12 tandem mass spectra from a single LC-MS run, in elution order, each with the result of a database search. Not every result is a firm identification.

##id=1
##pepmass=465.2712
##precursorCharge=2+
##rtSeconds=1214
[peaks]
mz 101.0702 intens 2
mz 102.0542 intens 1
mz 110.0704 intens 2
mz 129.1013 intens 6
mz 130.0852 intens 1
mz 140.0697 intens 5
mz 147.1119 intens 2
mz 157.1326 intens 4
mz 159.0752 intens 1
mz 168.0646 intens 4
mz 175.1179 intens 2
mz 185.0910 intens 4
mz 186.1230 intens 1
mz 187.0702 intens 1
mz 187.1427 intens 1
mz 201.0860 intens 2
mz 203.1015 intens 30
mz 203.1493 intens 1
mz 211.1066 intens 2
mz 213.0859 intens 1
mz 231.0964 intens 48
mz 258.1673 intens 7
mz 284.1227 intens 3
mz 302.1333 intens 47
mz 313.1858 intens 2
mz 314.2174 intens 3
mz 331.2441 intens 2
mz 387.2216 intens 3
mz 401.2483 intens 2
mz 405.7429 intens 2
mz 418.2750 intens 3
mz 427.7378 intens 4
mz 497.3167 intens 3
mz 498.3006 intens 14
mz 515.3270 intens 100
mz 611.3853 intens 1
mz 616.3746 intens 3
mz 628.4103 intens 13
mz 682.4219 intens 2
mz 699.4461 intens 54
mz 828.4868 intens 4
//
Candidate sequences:
1. TEAIPSKR[Dimethyl] | moderate, 65%
2. TEAIPSK[Dimethyl]R | very low, 25%
Protein: Tetratricopeptide TPR_2 repeat protein (Fjoh_2585, A5FGQ1); Precursor neutral mass: 928.528 Da
Interpreted peaks for the first candidate: 203.1493: y1, 331.2441: y2, 418.2750: y3, 515.3270: y4, 258.1673: y4(2+), 628.4103: y5, 699.4461: y6, 828.4868: y7, 231.0964: b2, 302.1333: b3, 186.1230: y1-NH3, 314.2174: y2-NH3, 401.2483: y3-NH3, 497.3167: y4-H2O, 498.3006: y4-NH3, 611.3853: y5-NH3, 682.4219: y6-NH3, 405.7429: y7-H2O(2+), 213.0859: b2-H2O, 284.1227: b3-H2O, 203.1015: a2, 185.0910: int. PS, 201.0860: int. EA, 313.1858: int. PSK, 102.0542: E immonium

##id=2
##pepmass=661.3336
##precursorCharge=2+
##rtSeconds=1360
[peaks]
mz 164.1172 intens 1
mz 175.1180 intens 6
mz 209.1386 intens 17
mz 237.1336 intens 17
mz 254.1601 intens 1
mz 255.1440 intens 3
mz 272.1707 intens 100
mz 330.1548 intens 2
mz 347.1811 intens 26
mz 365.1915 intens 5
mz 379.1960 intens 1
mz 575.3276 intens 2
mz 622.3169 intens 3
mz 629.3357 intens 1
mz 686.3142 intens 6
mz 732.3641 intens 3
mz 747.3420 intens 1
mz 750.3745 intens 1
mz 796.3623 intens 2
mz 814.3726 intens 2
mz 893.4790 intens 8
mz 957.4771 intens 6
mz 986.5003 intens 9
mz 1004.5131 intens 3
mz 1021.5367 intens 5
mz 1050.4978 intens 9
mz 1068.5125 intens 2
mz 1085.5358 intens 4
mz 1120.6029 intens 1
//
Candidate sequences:
1. HVQPIGM[Oxidation]GVDPR | high, 90%
Protein: Pyruvate dehydrogenase E1 component subunit alpha (pdhA, A5FJN8); Precursor neutral mass: 1320.653 Da; Specificity: one end was not made by the enzyme
Interpreted peaks: 175.1180: y1, 272.1707: y2, 747.3420: y7, 957.4771: y9, 1085.5358: y10, 237.1336: b2, 365.1915: b3, 575.3276: b5, 1050.4978: b10, 254.1601: y2-H2O, 255.1440: y2-NH3, 893.4790: y9-CH4SO, 1021.5367: y10-CH4SO, 1068.5125: y10-NH3, 1120.6029: y11-CH4SO, 347.1811: b3-H2O, 986.5003: b10-CH4SO, 209.1386: a2, 629.3357: prec-CH4SO(2+)

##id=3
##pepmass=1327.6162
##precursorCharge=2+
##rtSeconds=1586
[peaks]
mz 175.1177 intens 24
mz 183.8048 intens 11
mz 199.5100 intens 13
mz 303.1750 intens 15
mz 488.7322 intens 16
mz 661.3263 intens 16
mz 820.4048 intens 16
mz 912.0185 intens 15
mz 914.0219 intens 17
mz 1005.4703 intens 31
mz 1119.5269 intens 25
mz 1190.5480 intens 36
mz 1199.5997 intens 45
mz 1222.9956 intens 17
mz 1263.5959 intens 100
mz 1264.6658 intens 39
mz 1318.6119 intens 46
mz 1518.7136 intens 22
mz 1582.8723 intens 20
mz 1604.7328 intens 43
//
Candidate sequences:
1. FKQDAANFQSQAQANGQQW[Trp->Kynurenin]AQQR | very low, 35%
Precursor neutral mass: 2653.218 Da
Interpreted peaks: 175.1177: y1, 303.1750: y2, 820.4048: y6, 1005.4703: y8, 1119.5269: y9, 1190.5480: y10, 1318.6119: y11, 1604.7328: y14, 661.3263: b6, 1518.7136: b14-NH3

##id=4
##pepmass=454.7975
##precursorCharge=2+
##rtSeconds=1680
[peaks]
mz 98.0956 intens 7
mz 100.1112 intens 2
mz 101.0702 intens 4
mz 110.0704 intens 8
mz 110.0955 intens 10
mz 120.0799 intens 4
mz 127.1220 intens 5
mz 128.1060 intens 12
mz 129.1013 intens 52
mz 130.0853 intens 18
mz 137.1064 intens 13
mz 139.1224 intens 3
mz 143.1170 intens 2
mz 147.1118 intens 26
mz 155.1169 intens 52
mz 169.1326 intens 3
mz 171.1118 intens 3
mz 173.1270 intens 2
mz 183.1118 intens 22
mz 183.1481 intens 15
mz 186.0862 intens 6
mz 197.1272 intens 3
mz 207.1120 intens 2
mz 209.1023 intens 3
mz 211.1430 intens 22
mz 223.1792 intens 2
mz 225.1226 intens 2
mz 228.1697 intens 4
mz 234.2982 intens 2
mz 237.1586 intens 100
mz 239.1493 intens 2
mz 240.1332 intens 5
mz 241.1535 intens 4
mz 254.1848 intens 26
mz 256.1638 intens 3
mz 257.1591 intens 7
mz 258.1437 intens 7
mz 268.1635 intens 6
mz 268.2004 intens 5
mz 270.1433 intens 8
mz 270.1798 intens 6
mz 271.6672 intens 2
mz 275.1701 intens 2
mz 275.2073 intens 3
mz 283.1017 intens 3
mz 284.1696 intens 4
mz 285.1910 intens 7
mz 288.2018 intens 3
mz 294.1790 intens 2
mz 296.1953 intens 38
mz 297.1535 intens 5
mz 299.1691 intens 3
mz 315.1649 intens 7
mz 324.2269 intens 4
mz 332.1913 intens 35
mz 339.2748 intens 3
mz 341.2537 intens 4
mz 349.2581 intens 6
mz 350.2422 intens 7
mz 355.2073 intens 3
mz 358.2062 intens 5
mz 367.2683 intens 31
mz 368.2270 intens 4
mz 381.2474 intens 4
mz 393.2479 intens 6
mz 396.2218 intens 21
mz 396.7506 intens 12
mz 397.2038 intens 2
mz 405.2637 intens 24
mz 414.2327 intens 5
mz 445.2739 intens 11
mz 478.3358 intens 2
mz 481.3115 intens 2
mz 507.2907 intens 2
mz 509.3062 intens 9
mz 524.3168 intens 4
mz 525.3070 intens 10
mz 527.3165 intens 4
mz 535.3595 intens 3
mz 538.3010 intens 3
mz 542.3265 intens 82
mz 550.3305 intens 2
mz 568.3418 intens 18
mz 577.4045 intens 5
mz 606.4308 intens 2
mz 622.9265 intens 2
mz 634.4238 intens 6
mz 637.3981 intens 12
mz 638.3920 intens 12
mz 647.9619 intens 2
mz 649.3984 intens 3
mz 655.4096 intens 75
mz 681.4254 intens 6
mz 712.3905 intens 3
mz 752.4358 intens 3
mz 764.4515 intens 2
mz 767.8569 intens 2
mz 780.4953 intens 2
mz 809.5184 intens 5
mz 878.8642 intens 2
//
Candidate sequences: none found
Precursor neutral mass: 907.580 Da

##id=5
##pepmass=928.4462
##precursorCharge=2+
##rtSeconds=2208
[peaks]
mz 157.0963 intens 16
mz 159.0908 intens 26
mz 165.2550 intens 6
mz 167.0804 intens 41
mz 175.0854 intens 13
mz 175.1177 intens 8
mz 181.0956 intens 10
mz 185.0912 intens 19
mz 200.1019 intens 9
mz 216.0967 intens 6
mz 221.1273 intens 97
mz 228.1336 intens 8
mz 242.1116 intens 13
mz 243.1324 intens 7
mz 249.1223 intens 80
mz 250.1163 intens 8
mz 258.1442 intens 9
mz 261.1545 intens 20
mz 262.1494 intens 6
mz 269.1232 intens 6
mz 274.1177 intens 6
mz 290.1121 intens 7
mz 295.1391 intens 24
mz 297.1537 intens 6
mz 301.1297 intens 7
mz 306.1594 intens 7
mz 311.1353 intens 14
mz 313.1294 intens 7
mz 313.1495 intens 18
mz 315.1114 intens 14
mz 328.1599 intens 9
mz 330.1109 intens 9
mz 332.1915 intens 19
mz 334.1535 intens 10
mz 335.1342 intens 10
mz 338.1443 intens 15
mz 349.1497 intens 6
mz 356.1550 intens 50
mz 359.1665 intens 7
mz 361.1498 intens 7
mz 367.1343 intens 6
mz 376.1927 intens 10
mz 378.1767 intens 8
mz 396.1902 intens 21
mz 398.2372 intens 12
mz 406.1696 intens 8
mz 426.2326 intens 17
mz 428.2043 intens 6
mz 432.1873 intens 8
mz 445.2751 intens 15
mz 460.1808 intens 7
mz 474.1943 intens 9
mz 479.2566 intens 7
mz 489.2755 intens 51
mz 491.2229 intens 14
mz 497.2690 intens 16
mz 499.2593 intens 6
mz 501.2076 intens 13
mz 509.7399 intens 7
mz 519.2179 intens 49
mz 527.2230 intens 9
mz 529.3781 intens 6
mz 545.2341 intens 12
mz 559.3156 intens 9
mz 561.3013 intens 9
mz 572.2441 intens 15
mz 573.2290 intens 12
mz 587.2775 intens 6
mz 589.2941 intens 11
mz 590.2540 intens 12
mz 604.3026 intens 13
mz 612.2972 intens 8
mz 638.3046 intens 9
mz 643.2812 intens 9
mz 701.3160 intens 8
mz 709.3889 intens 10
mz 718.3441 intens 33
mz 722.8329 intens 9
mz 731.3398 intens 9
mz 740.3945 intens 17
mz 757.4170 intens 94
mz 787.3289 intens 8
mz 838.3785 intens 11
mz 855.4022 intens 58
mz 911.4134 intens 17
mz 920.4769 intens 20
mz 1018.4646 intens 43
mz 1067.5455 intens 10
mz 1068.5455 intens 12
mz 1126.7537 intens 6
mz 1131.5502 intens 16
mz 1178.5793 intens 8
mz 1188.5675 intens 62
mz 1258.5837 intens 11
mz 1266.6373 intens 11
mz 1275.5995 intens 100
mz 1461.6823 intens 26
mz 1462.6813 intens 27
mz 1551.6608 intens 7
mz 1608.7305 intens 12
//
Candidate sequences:
1. [Acetyl]-AAGNYAAQFYPTNLANK | high, 85%
Protein: Branched-chain-amino-acid aminotransferase (Fjoh_4770, A5FAK5); Precursor neutral mass: 1854.878 Da
Interpreted peaks: 261.1545: y2, 332.1915: y3, 445.2751: y4, 559.3156: y5, 757.4170: y7, 920.4769: y8, 1067.5455: y9, 1266.6373: y11, 185.0912: b2, 242.1116: b3, 356.1550: b4, 519.2179: b5, 590.2540: b6, 740.3945: y7-NH3, 1178.5793: y10-NH3, 167.0804: b2-H2O, 338.1443: b4-H2O, 501.2076: b5-H2O, 572.2441: b6-H2O, 573.2290: b6-NH3, 643.2812: b7-H2O, 157.0963: a2, 328.1599: a4, 491.2229: a5, 295.1391: int. PTN-H2O, 313.1495: int. PTN, 335.1342: int. GNY, 349.1497: int. NYA, 406.1696: int. AGNY, 426.2326: int. PTNL, 497.2690: int. PTNLA, 1068.5455: y9+i

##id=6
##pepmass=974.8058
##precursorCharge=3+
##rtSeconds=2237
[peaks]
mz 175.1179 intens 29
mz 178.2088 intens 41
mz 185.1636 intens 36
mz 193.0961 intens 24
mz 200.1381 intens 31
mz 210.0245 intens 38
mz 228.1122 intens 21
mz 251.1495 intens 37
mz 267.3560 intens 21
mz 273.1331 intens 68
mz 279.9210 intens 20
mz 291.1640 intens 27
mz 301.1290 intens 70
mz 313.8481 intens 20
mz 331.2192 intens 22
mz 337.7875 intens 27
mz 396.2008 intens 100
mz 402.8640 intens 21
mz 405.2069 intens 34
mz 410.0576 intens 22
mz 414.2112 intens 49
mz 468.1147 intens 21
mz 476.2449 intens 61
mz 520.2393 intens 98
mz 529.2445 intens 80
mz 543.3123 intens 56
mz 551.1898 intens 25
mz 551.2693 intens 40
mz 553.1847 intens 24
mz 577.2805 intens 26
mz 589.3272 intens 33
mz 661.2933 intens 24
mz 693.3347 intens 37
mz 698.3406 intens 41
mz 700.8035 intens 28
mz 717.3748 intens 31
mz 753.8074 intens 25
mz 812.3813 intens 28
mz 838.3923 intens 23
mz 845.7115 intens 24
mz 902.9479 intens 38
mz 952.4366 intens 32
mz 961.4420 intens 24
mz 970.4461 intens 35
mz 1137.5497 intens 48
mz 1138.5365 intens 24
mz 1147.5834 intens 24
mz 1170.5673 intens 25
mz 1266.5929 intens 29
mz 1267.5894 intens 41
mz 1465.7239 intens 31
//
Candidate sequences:
1. HYLHFNSASLVDAAKEYEQQLANGSK with an M+2 precursor | very high, 99%
Protein: Deoxyhypusine synthase (Fjoh_2810, A5FG35); Precursor neutral mass: 2921.396 Da (M+2 peak)
Interpreted peaks: 291.1640: y3, 405.2069: y4, 476.2449: y5, 589.3272: y6, 1137.5497: y10, 1266.5929: y11, 1465.7239: y13, 301.1290: b2, 414.2112: b3, 551.2693: b4, 698.3406: b5, 812.3813: b6, 970.4461: b8, 529.2445: b9(2+), 1170.5673: b10, 396.2008: b3-H2O, 952.4366: b8-H2O, 520.2393: b9-H2O(2+), 577.2805: b10-NH3(2+), 273.1331: a2, 200.1381: int. AK, 251.1495: int. LH, 1267.5894: y11+i

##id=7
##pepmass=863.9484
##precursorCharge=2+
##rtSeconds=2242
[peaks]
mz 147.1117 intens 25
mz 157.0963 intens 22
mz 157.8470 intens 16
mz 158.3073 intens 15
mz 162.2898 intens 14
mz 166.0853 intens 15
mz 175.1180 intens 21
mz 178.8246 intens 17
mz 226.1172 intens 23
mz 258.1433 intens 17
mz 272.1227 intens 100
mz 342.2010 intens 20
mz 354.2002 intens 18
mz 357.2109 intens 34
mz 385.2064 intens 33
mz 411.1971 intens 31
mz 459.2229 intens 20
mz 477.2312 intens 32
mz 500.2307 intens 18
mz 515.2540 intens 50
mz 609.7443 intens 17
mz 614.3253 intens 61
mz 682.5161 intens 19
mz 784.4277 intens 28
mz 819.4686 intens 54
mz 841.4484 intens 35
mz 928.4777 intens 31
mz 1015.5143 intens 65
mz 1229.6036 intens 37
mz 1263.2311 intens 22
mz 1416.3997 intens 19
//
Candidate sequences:
1. GVDLIDVSSGGLVSH[Oxidation]QK | moderate, 70%
Precursor neutral mass: 1725.882 Da
Interpreted peaks: 147.1117: y1, 515.2540: y4, 614.3253: y5, 784.4277: y7, 841.4484: y8, 928.4777: y9, 1015.5143: y10, 1229.6036: y12, 157.0963: b2, 272.1227: b3, 385.2064: b4, 258.1433: y2-NH3, 411.1971: y3-NH3, 357.2109: a4, 342.2010: int. DLI

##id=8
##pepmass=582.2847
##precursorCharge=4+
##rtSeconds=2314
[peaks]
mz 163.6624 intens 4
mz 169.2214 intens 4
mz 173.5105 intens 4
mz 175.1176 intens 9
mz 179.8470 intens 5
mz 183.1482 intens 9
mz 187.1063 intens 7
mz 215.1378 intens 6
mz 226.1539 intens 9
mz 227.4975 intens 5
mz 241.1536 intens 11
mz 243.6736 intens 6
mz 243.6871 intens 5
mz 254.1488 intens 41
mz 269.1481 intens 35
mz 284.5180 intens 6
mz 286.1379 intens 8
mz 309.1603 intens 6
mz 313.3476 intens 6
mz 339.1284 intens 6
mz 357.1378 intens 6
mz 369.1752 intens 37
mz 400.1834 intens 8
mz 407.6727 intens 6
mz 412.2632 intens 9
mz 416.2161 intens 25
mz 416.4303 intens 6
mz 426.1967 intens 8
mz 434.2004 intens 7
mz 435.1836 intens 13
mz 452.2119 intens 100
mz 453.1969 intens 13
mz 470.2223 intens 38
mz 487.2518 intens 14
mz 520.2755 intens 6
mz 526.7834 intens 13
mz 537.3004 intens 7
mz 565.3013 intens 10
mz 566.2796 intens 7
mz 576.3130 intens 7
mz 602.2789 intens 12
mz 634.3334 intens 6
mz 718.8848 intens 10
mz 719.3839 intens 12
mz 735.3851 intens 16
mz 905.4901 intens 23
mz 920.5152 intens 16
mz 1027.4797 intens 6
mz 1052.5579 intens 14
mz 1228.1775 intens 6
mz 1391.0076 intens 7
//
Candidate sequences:
1. [Delta:H(2)C(2)]-IEFADQC[Carbamidomethyl]GLDVFGIGEHHKK | high, 90%
Protein: Luciferase family protein (Fjoh_3319, A5FEN1); Precursor neutral mass: 2325.110 Da
Interpreted peaks: 412.2632: y3, 735.3851: y6, 905.4901: y8, 1052.5579: y9, 526.7834: y9(2+), 576.3130: y10(2+), 718.8848: y13(2+), 269.1481: b2, 416.2161: b3, 487.2518: b4, 602.2789: b5, 241.1536: a2, 286.1379: int. GLD, 719.3839: y13(2+)+i

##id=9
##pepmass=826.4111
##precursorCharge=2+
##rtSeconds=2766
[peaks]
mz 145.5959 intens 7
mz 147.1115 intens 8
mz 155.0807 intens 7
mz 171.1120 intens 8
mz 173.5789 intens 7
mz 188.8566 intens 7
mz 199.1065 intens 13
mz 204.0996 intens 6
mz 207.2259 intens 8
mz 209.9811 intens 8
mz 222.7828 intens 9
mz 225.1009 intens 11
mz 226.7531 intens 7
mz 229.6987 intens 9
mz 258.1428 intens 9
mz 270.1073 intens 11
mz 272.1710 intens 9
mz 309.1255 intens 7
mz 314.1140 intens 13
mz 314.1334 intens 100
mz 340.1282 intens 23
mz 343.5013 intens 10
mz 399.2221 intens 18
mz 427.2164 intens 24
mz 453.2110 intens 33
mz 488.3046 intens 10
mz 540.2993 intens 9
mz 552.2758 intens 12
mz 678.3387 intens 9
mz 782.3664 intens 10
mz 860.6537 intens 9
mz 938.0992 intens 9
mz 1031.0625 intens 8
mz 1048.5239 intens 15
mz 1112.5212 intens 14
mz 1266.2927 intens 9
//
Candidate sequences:
1. [Delta:H(2)C(2)]-TADLIAEAVTAM[Oxidation]EFK | low, 40%
Precursor neutral mass: 1650.808 Da
Interpreted peaks: 147.1115: y1, 1112.5212: y10, 199.1065: b2, 314.1334: b3, 427.2164: b4, 540.2993: b5, 678.3387: y6-CH4SO, 1048.5239: y10-CH4SO, 171.1120: a2, 399.2221: a4

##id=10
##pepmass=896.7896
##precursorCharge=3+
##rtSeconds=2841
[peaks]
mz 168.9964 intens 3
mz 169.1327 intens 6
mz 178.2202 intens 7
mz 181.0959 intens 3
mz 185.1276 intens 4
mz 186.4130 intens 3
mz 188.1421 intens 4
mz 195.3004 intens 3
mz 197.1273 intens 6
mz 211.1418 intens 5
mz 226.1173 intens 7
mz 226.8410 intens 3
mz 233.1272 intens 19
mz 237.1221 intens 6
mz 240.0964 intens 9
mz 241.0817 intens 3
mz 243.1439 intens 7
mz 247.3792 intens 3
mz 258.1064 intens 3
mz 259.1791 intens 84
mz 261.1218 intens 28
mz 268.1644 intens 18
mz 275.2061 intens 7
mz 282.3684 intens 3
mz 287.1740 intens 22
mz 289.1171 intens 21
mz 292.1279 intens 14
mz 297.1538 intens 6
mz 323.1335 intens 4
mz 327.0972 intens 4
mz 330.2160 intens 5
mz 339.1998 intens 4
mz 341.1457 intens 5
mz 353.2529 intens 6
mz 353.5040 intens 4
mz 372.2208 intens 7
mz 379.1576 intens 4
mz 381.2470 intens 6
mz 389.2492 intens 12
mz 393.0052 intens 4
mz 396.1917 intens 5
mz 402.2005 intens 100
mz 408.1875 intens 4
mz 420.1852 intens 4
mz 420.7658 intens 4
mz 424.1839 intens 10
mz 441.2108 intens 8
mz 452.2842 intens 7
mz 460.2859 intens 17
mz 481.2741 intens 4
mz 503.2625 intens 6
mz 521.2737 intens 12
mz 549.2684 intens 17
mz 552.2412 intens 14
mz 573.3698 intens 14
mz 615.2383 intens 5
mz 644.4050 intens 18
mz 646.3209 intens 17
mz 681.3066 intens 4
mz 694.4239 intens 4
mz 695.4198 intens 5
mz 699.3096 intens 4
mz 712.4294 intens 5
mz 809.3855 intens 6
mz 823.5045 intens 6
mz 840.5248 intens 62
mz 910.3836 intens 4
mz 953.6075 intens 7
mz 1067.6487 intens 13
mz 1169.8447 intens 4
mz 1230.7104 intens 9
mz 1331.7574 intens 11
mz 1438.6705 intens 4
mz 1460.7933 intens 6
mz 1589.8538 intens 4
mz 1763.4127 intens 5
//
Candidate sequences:
1. [Delta:H(2)C(2)]-LFDFPYYQQETYNLPVALANKK | high, 90%
Protein: AMP-dependent synthetase and ligase (Fjoh_4728, A5FAN8); Precursor neutral mass: 2687.347 Da
Interpreted peaks: 275.2061: y2, 389.2492: y3, 460.2859: y4, 573.3698: y5, 644.4050: y6, 840.5248: y8, 420.7658: y8(2+), 953.6075: y9, 1067.6487: y10, 1230.7104: y11, 1331.7574: y12, 1460.7933: y13, 287.1740: b2, 402.2005: b3, 549.2684: b4, 646.3209: b5, 809.3855: b6, 372.2208: y3-NH3, 823.5045: y8-NH3, 259.1791: a2, 521.2737: a4, 169.1327: int. PV-CO, 185.1276: int. AL, 197.1273: int. PV, 211.1418: int. LP, 233.1272: int. PY-CO, 240.0964: int. QE-H2O, 243.1439: int. NK, 258.1064: int. QE, 261.1218: int. PY, 268.1644: int. PVA, 292.1279: int. YQ, 379.1576: int. TYN, 381.2470: int. LPVA, 408.1875: int. FPY, 420.1852: int. YQQ, 424.1839: int. PYY, 452.2842: int. PVALA, 552.2412: int. PYYQ

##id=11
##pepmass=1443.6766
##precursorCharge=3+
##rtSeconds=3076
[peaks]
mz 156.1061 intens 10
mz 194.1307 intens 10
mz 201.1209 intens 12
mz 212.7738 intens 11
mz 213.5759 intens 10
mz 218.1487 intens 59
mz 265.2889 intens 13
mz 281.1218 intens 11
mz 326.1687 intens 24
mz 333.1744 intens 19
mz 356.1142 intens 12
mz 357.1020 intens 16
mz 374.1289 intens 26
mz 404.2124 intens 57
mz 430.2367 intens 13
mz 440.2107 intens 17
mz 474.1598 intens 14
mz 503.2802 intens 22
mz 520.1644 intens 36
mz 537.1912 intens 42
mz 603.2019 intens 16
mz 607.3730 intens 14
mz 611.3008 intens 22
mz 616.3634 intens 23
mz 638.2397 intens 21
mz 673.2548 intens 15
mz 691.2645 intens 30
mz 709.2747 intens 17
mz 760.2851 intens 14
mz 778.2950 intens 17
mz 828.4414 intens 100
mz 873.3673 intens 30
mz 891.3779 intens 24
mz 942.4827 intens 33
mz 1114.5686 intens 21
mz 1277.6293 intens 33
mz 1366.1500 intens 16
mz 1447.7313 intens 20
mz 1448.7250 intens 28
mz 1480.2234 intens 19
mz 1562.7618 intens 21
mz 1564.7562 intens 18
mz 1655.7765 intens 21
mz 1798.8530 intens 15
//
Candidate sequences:
1. N[Deamidated]GSNYTASLIANYLDAEELQNFTHVDGIYTANPDLVADAK | high, 85%
Protein: Aspartate kinase (Fjoh_1494, A5FJU6); Precursor neutral mass: 4328.008 Da
Interpreted peaks: 218.1487: y2, 333.1744: y3, 404.2124: y4, 503.2802: y5, 616.3634: y6, 828.4414: y8, 942.4827: y9, 1114.5686: y11, 1277.6293: y12, 1447.7313: y14, 1562.7618: y15, 1366.1500: y25(2+), 1480.2234: y27(2+), 374.1289: b4, 537.1912: b5, 638.2397: b6, 709.2747: b7, 201.1209: y2-NH3, 356.1142: b4-H2O, 357.1020: b4-NH3, 520.1644: b5-NH3, 691.2645: b7-H2O, 778.2950: b8-H2O, 891.3779: b9-H2O, 326.1687: int. PDL, 440.2107: int. NPDL, 611.3008: int. PDLVAD, 1448.7250: y14+i

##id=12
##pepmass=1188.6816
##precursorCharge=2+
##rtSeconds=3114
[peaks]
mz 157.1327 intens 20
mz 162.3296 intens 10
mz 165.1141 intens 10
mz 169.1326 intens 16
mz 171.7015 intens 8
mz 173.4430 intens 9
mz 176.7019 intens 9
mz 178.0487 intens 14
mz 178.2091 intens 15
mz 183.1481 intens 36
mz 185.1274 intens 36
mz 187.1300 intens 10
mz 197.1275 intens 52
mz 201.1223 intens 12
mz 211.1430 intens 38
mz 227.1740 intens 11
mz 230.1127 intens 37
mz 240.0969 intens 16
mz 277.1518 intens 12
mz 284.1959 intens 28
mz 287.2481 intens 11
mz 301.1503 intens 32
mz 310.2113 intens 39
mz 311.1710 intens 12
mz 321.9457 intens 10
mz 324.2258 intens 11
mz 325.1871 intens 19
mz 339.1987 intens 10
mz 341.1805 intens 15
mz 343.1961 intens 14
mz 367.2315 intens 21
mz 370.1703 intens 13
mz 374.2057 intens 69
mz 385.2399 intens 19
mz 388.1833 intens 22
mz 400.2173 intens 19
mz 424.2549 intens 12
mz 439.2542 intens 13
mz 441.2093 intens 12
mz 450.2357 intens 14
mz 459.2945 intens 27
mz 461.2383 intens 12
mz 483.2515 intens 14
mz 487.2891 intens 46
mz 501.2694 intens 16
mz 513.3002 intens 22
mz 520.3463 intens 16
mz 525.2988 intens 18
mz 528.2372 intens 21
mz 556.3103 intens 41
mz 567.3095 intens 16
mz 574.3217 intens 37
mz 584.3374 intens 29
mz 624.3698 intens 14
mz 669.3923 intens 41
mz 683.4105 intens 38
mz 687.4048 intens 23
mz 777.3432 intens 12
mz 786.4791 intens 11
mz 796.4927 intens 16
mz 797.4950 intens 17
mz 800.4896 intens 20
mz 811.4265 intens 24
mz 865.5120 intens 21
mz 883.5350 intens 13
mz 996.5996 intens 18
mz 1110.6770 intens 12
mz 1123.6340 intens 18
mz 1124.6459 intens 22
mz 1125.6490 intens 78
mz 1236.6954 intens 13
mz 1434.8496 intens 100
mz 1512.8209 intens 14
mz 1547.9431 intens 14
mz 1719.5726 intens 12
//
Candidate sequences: unidentified
Precursor neutral mass: 2375.349 Da

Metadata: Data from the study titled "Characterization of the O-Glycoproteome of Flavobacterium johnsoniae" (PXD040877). Biological source: Flavobacterium johnsoniae UW101. Conditions of this sample: strain: UW101; material: soluble fraction; extract: SDS-PAGE gel bands, trypsin digest. Protease for the digest: trypsin. Instrument | Orbitrap Fusion Lumos.